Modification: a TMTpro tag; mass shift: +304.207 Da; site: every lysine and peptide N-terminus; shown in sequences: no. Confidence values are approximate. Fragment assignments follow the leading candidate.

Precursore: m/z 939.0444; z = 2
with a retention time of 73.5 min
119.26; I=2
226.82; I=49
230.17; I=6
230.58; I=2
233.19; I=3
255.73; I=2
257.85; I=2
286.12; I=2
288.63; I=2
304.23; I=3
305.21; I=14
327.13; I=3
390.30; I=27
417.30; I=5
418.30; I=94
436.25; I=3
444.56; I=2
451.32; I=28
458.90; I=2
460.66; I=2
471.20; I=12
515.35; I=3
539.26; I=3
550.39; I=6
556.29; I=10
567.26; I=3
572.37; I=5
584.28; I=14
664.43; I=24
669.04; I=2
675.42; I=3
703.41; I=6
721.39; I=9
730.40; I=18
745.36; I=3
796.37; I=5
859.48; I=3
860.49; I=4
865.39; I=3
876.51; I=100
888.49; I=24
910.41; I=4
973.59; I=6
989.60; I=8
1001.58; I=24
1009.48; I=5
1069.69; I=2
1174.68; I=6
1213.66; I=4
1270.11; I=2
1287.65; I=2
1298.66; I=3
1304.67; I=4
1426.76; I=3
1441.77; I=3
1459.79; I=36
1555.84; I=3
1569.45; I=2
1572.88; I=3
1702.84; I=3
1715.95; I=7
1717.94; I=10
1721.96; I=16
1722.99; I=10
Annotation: 876.51: y5+, 418.30: b1+, 1459.79: y11+, 451.32: y1+, 390.30: a1+, 888.49: b6+, 664.43: y3+, 1001.58: b7+, 730.40: y11++, 584.28: int PGMGQI, 305.21: whole tag, 471.20: int PGMGQ, 721.39: y11-H2O++, 989.60: y6+, 550.39: y2+, 973.59: a7+, 703.41: b4+, 1174.68: y8+, 572.37: b3+, 1213.66: b9+, 860.49: a6+, 859.48: y5-NH3+, 515.35: b2+, 1426.76: b11+, 327.13: int PDN, 1441.77: y11-H2O+, 675.42: a4+, 286.12: int PGM
Top hit: LPGMGQIPDNVK [almost certain]
Formula: C71[13C]14H143N17[15N]4O23S
Theoretical neutral mass: 1876.0737 Da
Share of listed intensity explained: 72%
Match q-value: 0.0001
Precursor neutral mass: 1876.074 Da
Residues whose order the peaks leave open: G5-Q6, P8-D9

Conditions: Proteins were cut into peptides with trypsin. Instrument for these spectra: Orbitrap Fusion Lumos.